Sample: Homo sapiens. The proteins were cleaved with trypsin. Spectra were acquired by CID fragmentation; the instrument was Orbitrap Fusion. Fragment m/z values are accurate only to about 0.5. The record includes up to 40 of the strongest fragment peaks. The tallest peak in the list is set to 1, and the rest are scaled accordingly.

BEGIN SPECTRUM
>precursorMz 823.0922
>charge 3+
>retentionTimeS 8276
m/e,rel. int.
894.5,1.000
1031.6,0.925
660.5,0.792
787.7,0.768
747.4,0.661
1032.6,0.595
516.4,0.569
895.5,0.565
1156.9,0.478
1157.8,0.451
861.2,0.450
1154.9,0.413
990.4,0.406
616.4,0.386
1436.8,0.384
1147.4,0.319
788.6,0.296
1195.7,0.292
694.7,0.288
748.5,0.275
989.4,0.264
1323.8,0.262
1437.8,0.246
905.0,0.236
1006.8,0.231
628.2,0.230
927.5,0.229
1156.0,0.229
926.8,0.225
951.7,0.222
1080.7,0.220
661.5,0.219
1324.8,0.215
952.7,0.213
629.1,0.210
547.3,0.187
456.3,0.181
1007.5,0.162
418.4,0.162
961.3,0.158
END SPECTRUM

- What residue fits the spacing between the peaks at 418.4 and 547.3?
  Spacing 128.9 -> glutamate (E), residue mass 129.0.

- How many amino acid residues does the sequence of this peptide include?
  It has 17 residues.

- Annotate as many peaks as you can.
  456.3	y4
616.4	y5 +C[+57.0215]
747.4	y6 +M
894.5	y7 +F
1031.6	y8 +H
516.4	y8²⁺
694.7	y11²⁺ +DQI
961.3	y15²⁺
418.4	b1 +[+304.2071]-L
547.3	b2 +E
660.5	b3 +I
951.7	b5 +YQ
1080.7	b6 +E
1195.7	b7 +D
1323.8	b8 +Q
1436.8	b9 +I
787.7	b10²⁺ +H
861.2	b11²⁺ +F
926.8	b12²⁺ +M
1006.8	b13²⁺ +C[+57.0215]
1147.4	b16²⁺ +PLA
661.5	b3 iso1
748.5	y6 iso1
895.5	y7 iso1
1032.6	y8 iso1
1324.8	b8 iso1
1437.8	b9 iso1

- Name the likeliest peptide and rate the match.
  [+304.2071]-LEIYQEDQIHFMC[+57.0215]PLAR
ID confidence: high, 99%

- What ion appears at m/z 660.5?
  The ion at m/z 660.5 is b3, corresponding to the first 3 residues (LEI), charge 1+.

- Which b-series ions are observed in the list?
  b1, b2, b3, b5, b6, b7, b8, b9, b10, b11, b12, b13 and b16.